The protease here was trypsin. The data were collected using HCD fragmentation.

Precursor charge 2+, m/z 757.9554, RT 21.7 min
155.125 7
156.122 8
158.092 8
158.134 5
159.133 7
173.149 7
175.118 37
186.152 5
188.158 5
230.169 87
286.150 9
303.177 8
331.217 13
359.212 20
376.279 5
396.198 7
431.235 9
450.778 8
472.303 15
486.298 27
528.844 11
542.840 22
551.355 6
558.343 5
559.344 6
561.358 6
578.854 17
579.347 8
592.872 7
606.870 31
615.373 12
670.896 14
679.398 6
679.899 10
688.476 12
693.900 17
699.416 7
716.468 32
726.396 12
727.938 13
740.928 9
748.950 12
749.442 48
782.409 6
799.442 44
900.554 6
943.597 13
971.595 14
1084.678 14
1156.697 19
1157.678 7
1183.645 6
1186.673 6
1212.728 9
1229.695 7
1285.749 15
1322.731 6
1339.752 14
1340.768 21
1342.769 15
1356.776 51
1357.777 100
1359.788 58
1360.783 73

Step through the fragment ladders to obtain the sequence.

The precursor, m/z 757.9554 with charge state 2+, has neutral mass 1513.896 Da.

In the y series, reading runs from the C-terminus and begins at water plus a proton (19.018):
y1 175.118: +156.100 = R
y2 303.177: +128.059 = Q
y3 431.235: +128.058 = Q
y(n) 799.442: +368.207 = a gap, left open
y(n) 1156.697: +357.255 = K(+229.16)
End of the y ladder to MH+: 358.21 = E with the terminal +229.16

With a proton (1.007) as the starting point, the b ladder from the N-terminus reads:
b1 359.212: +358.205 = E with the terminal +229.16
b2 716.468: +357.256 = K(+229.16)
b4 900.554: +184.086 = a gap, perhaps P + S
b5 971.595: +71.041 = A
b6 1084.678: +113.083 = L/I
b7 1212.728: +128.050 = Q
From the final b ion to the full peptide (MH+, water subtracted): 284.16 = a gap, perhaps Q + R

Reading, N- to C-terminus: [TMT6plex]-EK[TMT6plex][184.086]ALQQR (unresolved stretches are given as masses). Each L may be isoleucine.

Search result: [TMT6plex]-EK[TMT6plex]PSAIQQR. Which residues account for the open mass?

184.086 = PS (calculated 184.085)
Calculated mass 1513.898 Da; observed 1513.896 Da.

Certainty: confident
Labelled peaks: y1-NH3 158.092; y1 175.118; whole tag 230.169; y2-NH3 286.150; y2 303.177; a1 331.217; b1 359.212; y3 431.235; b4 2+ 450.778; b5 2+ 486.298; b6 2+ 542.840; y8 2+ 578.854; b7 2+ 606.870; b8 2+ 670.896; a2 688.476; b2 716.468; parent-H2O 2+ 748.950; parent-NH3 2+ 749.442; y7-NH3 782.409; y7 799.442; b4 900.554; a5 943.597; b5 971.595; b6 1084.678; y8 1156.697; b7 1212.728